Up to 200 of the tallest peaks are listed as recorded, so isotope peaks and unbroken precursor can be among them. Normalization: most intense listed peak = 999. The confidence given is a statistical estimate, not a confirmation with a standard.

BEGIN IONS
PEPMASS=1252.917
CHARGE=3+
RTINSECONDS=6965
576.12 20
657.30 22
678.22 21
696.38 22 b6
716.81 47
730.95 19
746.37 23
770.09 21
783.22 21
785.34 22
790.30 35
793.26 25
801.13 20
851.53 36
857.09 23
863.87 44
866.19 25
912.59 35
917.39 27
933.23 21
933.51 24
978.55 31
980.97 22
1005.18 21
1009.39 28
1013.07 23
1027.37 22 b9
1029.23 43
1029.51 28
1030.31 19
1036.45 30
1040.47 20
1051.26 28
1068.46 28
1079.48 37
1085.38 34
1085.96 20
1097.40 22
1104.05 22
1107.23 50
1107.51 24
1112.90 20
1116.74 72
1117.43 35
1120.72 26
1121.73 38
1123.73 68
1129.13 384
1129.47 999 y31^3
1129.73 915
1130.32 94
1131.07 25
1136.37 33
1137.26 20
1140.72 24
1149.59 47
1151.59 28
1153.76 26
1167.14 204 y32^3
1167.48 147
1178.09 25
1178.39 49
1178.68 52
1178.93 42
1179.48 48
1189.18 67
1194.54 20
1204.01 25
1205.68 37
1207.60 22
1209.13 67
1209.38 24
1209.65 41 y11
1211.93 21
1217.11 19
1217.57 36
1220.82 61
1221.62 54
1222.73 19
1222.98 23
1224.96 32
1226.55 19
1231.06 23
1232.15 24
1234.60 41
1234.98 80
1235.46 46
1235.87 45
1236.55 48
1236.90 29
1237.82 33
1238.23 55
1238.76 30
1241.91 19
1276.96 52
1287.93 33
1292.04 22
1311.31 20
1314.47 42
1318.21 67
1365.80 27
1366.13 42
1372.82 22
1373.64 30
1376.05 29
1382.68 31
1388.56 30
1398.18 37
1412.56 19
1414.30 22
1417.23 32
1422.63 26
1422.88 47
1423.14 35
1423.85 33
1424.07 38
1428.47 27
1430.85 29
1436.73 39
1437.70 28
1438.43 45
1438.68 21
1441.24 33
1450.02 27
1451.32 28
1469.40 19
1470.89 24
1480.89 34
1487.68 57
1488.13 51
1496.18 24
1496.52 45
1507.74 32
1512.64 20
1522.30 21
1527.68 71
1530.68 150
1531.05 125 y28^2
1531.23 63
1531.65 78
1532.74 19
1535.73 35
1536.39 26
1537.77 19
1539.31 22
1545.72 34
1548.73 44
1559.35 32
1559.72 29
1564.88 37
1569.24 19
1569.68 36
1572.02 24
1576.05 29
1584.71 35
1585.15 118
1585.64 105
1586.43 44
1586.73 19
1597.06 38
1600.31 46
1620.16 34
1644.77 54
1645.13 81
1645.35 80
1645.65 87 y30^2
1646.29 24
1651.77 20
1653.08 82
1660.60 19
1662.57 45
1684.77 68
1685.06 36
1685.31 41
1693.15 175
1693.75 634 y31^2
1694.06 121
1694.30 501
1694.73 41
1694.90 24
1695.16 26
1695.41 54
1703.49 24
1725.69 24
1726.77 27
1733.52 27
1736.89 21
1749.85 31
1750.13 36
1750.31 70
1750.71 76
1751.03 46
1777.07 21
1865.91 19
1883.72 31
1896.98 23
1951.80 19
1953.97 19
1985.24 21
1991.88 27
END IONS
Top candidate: EQLPPMSEDFLLDALSEDFSGPQ(deam)NASSLKFEDAK (low); or EQLPPMSEDFLLDALSEDFSGPQN(deam)ASSLKFEDAK (very low)
The site of the modification is ambiguous.

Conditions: Taxonomy: Homo sapiens. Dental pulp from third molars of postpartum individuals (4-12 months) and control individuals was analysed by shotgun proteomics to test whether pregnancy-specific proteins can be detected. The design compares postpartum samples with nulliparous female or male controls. Recorded for this sample: material: dental pulp. Proteins were cut into peptides with trypsin. Mass spectrometer LTQ Orbitrap Elite, fragmentation CID. Fragment m/z values are accurate only to about 0.5.